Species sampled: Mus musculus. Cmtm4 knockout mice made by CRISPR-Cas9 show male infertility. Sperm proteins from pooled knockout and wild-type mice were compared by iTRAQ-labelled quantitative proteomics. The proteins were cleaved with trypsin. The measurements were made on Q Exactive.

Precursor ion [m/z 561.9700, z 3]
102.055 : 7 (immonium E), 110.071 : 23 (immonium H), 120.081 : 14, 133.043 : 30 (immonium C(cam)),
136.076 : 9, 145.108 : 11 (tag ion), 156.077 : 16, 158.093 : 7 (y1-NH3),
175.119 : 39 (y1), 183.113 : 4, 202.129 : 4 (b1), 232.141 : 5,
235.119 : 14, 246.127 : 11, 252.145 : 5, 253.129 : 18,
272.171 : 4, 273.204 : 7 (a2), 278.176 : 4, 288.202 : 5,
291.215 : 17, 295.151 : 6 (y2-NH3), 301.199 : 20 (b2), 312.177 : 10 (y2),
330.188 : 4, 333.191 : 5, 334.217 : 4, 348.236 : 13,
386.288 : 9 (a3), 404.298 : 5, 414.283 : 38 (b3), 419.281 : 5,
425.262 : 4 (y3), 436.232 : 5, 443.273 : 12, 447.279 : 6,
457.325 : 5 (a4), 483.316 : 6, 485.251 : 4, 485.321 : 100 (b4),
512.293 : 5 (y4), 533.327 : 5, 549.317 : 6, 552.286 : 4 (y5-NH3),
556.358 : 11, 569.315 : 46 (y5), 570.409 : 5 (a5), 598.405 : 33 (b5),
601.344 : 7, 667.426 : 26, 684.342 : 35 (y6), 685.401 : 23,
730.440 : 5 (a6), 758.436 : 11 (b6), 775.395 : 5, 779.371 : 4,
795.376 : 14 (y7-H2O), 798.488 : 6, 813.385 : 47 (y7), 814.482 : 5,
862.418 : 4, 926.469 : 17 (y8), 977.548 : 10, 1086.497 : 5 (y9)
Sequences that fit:
1. (itraq4)-GVIALC(cam)IEDGSIHR (very strong)
Elemental formula: C69[13C]3H122N21[15N]O22S
Calculated mass: 1682.8896 Da
Bond coverage: 13 of 13
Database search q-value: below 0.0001
Neutral mass: 1682.888 Da